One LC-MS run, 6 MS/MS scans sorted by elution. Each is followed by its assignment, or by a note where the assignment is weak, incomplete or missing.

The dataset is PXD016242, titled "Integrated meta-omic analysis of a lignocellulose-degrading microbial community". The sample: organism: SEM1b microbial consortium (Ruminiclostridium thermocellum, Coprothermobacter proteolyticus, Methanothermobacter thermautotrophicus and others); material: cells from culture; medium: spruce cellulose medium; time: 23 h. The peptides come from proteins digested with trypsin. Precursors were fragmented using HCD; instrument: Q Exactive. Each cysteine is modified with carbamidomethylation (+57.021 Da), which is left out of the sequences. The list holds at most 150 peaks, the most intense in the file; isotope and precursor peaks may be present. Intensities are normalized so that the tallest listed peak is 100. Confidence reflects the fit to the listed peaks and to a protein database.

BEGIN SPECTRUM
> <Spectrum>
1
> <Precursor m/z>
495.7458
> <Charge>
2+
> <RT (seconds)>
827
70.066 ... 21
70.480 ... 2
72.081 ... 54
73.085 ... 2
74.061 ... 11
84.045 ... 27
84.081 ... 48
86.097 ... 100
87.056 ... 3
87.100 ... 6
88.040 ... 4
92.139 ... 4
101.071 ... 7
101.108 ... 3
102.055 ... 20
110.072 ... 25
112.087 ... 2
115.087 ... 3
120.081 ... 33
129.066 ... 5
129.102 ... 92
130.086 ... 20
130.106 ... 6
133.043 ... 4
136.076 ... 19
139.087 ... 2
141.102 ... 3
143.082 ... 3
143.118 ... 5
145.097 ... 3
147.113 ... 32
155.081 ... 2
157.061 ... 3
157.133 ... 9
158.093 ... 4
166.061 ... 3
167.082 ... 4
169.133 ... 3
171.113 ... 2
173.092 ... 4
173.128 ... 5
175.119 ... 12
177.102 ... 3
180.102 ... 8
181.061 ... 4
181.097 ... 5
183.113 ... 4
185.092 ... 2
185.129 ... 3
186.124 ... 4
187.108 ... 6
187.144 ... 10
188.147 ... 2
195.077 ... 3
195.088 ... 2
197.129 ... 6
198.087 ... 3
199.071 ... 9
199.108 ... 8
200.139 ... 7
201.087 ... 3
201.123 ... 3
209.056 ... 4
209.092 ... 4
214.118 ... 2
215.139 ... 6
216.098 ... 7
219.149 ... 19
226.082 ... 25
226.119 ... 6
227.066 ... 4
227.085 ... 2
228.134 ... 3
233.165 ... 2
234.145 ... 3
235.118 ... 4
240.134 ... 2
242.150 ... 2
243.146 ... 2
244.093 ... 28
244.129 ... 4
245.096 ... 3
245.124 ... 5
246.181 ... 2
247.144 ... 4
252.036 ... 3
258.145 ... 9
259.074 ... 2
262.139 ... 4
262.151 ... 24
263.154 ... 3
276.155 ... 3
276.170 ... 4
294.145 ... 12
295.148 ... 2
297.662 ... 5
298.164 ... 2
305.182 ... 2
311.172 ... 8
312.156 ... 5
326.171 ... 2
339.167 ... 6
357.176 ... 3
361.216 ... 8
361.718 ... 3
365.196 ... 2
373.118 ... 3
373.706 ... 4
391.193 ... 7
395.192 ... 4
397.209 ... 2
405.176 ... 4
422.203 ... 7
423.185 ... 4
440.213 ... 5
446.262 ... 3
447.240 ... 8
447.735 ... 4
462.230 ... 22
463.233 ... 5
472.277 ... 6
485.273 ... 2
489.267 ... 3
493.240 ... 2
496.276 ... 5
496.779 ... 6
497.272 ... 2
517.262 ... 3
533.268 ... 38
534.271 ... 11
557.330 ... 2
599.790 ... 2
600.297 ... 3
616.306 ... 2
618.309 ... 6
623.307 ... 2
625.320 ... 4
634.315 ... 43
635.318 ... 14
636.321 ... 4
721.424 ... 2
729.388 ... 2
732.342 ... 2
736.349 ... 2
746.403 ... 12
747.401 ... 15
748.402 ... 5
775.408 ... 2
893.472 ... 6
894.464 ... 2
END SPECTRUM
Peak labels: no assignments
What it could be: no reliable match

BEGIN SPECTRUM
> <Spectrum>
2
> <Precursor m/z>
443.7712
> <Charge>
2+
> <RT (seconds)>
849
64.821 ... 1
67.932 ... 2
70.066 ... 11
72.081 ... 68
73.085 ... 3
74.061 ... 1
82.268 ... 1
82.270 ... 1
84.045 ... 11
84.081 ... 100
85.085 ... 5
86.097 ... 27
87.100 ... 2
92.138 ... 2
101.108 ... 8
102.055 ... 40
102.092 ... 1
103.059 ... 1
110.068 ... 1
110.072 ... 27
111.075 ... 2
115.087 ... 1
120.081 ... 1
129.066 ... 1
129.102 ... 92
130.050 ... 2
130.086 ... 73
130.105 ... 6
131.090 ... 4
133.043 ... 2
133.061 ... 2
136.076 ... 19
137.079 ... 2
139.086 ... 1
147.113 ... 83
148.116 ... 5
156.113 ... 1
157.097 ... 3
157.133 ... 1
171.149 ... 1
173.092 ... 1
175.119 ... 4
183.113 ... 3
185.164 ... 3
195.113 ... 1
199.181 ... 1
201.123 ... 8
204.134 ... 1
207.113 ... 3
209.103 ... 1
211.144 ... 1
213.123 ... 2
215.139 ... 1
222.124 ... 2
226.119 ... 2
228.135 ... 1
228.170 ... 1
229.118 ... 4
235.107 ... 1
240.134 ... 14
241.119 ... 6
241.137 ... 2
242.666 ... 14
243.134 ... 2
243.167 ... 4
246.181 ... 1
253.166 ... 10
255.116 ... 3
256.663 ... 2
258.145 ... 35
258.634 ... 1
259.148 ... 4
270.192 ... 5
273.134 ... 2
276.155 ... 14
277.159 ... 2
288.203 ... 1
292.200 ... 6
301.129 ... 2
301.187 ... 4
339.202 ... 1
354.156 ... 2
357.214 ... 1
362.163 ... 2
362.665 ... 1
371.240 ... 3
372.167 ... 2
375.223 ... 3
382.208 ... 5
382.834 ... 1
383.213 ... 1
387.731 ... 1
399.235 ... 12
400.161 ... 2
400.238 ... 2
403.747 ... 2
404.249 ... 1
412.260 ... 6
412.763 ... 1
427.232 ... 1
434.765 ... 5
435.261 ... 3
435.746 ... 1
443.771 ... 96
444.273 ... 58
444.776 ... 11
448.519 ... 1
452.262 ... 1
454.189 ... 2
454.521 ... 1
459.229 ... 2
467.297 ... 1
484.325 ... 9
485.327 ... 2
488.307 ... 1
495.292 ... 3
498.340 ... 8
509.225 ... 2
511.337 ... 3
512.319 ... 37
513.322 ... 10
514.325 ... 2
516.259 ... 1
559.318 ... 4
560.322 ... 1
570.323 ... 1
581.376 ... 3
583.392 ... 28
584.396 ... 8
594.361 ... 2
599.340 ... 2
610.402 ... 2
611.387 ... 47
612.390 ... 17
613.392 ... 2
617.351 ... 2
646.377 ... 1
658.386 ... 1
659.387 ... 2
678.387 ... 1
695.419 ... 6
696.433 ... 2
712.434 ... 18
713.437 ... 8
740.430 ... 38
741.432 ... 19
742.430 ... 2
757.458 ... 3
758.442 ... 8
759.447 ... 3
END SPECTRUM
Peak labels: 147.113 y1, 276.155 y2, 375.223 y3, 488.307 y4, 617.351 y5, 270.192 b2, 399.235 b3, 512.319 b4, 256.663 b4²⁺, 611.387 b5, 740.430 b6, 129.102 y1-H2O, 130.086 y1-NH3, 258.145 y2-H2O, 357.214 y3-H2O, 599.340 y5-H2O, 253.166 b2-NH3, 382.208 b3-NH3, 495.292 b4-NH3, 594.361 b5-NH3, 371.240 a3, 484.325 a4, 583.392 a5, 712.434 a6, 434.765 p-H2O²⁺, 435.261 p-NH3²⁺, 443.771 p²⁺, 201.123 internal VE-CO, 215.139 internal EI-CO, 229.118 internal VE, 243.134 internal EI, 72.081 imm. V, 84.045 imm. E-H2O, 84.081 imm. K-NH3, 86.097 imm. L/I, 101.108 imm. K, 102.055 imm. E, 73.085 imm. V isotope, 85.085 imm. K-NH3 isotope, 87.100 imm. L/I isotope, 103.059 imm. E isotope, 130.105 y1-H2O isotope, 131.090 y1-NH3 isotope, 148.116 y1 isotope, 259.148 y2-H2O isotope, 277.159 y2 isotope, 383.213 b3-NH3 isotope, 400.238 b3 isotope, 444.273 p²⁺ isotope, 444.776 p²⁺ 2nd isotope, 485.327 a4 isotope, 513.322 b4 isotope, 514.325 b4 2nd isotope, 584.396 a5 isotope, 612.390 b5 isotope, 613.392 b5 2nd isotope, 713.437 a6 isotope, 741.432 b6 isotope, 742.430 b6 2nd isotope
What it could be: {"LREIVEK": "80%"}

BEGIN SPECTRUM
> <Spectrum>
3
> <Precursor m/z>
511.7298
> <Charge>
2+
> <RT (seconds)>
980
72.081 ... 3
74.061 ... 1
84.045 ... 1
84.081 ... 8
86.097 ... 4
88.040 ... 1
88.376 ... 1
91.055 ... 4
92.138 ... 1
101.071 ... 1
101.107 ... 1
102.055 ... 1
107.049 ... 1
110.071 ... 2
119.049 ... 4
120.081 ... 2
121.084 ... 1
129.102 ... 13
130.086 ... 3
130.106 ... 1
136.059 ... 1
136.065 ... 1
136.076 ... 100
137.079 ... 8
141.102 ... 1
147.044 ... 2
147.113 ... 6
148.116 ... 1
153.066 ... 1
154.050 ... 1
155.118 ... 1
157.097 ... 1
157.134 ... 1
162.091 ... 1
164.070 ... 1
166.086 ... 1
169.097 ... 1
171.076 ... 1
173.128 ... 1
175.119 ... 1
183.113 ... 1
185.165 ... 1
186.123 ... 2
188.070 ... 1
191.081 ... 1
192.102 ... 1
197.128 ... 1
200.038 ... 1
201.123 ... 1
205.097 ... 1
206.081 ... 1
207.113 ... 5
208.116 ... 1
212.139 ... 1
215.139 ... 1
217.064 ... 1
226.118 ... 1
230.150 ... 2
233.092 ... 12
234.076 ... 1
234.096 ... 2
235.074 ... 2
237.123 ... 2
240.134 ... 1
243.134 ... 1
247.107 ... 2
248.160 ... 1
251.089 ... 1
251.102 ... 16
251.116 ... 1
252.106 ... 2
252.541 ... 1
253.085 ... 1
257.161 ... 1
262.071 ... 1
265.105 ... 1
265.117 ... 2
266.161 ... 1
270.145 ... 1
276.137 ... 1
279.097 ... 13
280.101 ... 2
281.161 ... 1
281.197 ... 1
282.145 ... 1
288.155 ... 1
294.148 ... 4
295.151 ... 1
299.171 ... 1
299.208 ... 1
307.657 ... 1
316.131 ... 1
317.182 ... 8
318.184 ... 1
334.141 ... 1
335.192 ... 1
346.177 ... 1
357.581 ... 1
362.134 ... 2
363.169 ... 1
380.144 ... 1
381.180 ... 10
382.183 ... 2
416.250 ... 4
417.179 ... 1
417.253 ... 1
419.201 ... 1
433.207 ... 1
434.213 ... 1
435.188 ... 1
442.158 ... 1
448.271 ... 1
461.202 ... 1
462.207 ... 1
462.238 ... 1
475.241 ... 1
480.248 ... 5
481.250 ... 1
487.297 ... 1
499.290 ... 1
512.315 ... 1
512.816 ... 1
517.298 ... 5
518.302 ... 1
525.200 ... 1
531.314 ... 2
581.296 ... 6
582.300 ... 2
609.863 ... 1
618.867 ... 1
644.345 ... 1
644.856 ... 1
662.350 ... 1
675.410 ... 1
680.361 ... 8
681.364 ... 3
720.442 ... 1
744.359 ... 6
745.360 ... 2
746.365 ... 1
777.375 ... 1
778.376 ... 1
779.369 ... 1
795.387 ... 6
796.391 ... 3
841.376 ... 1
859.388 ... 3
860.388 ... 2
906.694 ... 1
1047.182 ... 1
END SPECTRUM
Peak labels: 147.113 y1, 294.148 y2, 381.180 y3, 480.248 y4, 581.296 y5, 744.359 y6, 859.388 y7, 279.097 b2, 442.158 b3, 129.102 y1-H2O, 130.086 y1-NH3, 230.150 y2-CH4SO, 276.137 y2-H2O, 317.182 y3-CH4SO, 363.169 y3-H2O, 416.250 y4-CH4SO, 462.238 y4-H2O, 517.298 y5-CH4SO, 282.145 y5-H2O²⁺, 680.361 y6-CH4SO, 795.387 y7-CH4SO, 841.376 y7-H2O, 525.200 b4-H2O, 251.102 a2, 173.128 internal TV-CO, 183.113 internal TV-H2O, 201.123 internal TV, 217.064 internal SM[Oxidation]-H2O, 235.074 internal SM[Oxidation], 237.123 internal YT-CO, 247.107 internal YT-H2O, 265.117 internal YT, 270.145 internal TVS-H2O, 288.155 internal TVS, 316.131 internal VSM[Oxidation]-H2O, 334.141 internal VSM[Oxidation], 362.134 internal DYT-H2O, 380.144 internal DYT, 435.188 internal TVSM[Oxidation], 72.081 imm. V, 74.061 imm. T, 84.081 imm. K-NH3, 88.040 imm. D, 101.107 imm. K, 136.076 imm. Y, 130.106 y1-H2O isotope, 137.079 imm. Y isotope, 148.116 y1 isotope, 252.106 a2 isotope, 280.101 b2 isotope, 295.151 y2 isotope, 318.184 y3-CH4SO isotope, 382.183 y3 isotope, 417.253 y4-CH4SO isotope, 481.250 y4 isotope, 518.302 y5-CH4SO isotope, 582.300 y5 isotope, 681.364 y6-CH4SO isotope, 745.360 y6 isotope, 746.365 y6 2nd isotope, 796.391 y7-CH4SO isotope, 860.388 y7 isotope
What it could be: {"YDYTVSM[Oxidation]K": "99%"}
Formula: C45H67N9O16S
Matched intensity: 79%
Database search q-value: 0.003
Residues the ladder does not order: none

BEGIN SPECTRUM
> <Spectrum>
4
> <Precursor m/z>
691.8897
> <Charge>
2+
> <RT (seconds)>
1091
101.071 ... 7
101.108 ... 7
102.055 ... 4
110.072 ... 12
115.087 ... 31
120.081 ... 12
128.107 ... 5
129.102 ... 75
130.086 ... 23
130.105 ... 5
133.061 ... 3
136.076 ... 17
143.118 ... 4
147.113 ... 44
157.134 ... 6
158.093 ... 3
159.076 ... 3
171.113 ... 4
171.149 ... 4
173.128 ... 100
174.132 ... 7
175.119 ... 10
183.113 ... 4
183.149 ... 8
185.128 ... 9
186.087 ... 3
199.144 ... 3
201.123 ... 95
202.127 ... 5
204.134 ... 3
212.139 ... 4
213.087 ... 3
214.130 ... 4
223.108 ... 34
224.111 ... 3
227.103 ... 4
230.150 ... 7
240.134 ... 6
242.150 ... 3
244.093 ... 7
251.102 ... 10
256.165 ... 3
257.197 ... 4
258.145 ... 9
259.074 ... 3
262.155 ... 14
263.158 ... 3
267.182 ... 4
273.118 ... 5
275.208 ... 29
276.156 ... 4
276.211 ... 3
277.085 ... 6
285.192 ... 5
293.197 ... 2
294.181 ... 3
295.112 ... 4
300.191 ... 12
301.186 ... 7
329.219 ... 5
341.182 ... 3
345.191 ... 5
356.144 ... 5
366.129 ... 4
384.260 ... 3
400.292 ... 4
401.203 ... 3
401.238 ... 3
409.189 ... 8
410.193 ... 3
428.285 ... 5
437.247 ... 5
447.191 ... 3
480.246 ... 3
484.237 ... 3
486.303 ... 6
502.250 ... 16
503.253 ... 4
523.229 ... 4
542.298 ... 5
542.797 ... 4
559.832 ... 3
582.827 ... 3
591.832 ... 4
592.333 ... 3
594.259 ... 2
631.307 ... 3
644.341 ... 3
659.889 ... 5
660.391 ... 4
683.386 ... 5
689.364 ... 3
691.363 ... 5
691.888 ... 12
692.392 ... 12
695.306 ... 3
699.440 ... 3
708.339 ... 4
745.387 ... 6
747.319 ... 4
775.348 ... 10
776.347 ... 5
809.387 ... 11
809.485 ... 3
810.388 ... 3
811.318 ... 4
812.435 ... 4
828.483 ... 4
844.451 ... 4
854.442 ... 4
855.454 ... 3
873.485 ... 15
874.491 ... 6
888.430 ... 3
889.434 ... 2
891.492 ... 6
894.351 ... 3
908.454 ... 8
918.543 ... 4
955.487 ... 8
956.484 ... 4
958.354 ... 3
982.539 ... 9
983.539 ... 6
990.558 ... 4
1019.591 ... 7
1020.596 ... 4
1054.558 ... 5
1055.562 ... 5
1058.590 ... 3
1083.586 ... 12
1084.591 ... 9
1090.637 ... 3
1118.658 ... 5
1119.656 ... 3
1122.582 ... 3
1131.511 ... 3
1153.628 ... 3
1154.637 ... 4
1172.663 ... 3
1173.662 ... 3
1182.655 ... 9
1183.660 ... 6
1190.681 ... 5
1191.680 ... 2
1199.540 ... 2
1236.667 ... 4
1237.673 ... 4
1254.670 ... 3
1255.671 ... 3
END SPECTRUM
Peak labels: no assignments
What it could be: no peptide assigned
Some peaks fit a peptide that may have been co-isolated: ASNAGGVATSGLEM[Oxidation]CQNSM[Oxidation]R (3+), giving 159.076 b2, 175.119 y1, 273.118 b3, 409.189 y3, 523.229 y4, 811.318 y6, 958.354 y7

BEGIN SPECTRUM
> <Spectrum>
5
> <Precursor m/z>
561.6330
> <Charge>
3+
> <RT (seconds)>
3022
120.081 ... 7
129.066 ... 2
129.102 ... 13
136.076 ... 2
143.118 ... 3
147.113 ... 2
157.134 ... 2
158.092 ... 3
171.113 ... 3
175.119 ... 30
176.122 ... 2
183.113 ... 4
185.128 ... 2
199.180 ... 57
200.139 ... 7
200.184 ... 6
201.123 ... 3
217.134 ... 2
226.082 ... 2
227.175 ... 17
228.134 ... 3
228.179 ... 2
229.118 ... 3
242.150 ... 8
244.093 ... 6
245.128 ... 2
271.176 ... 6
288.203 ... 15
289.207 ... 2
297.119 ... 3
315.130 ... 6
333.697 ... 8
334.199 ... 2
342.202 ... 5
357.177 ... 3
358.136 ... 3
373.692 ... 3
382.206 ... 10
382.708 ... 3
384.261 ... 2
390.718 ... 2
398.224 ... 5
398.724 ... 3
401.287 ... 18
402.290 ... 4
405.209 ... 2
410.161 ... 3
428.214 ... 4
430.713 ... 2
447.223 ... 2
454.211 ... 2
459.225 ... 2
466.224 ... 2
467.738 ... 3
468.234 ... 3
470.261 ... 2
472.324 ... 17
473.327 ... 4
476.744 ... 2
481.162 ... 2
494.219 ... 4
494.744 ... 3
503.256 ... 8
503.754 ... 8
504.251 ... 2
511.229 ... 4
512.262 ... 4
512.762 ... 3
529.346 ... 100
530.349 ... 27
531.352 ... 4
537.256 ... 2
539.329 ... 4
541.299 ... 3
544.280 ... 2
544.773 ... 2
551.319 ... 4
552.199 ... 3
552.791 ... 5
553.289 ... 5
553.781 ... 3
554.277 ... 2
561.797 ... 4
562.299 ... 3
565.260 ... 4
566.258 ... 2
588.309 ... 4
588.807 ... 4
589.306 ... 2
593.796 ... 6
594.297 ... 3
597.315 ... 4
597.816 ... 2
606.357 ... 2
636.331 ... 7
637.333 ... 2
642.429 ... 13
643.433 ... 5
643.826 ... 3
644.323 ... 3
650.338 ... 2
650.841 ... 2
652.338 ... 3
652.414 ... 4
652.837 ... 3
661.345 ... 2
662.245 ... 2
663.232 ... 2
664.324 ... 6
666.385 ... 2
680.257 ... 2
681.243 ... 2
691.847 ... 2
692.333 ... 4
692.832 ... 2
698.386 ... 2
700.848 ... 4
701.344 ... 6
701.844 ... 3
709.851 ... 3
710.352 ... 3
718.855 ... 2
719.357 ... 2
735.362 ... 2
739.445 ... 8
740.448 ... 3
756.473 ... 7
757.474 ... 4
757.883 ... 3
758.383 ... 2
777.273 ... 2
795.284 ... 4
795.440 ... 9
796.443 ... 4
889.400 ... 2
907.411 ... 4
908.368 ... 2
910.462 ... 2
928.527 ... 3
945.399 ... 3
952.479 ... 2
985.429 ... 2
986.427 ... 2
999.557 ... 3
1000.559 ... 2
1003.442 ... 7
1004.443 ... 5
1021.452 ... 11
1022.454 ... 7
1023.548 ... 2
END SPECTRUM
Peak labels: no assignments
What it could be: no reliable match

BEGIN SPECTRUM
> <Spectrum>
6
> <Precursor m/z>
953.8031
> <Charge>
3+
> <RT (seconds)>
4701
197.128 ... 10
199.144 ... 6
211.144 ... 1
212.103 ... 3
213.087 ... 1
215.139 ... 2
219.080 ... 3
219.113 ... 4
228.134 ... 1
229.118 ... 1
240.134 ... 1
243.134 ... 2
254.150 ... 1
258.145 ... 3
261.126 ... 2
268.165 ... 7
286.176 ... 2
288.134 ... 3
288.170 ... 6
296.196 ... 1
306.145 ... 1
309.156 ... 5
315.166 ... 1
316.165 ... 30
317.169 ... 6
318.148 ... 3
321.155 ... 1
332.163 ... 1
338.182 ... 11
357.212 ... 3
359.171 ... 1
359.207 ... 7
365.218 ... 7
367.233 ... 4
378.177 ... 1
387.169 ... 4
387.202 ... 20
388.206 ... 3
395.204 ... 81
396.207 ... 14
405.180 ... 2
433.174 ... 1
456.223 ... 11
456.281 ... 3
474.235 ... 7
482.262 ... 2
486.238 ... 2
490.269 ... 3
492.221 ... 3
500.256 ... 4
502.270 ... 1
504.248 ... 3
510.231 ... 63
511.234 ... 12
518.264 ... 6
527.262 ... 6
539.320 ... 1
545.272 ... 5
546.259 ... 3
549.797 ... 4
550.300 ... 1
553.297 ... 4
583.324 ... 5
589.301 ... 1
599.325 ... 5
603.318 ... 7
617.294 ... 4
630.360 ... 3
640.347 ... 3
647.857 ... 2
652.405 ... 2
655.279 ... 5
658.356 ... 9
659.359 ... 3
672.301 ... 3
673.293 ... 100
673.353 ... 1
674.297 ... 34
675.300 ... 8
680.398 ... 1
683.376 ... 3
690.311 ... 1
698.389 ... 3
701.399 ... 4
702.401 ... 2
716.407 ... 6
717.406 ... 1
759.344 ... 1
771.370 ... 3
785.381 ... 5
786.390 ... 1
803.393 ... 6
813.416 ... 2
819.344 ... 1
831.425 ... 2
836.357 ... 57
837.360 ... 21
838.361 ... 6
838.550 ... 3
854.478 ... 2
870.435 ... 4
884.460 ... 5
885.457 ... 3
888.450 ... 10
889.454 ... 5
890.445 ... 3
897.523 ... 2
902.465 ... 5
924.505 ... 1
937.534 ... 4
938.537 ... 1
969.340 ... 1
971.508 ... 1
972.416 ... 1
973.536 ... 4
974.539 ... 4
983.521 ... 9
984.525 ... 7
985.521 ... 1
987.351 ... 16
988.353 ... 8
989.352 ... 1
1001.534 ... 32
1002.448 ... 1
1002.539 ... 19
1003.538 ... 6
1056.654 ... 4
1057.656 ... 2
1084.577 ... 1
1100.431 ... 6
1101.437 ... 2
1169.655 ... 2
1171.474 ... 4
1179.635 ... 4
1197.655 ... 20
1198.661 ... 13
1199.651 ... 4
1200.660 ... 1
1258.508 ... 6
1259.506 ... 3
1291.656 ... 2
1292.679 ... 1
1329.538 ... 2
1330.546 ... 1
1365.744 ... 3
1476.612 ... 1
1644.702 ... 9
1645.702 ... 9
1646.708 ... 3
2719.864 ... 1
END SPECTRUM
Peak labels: no assignments
What it could be: no peptide assigned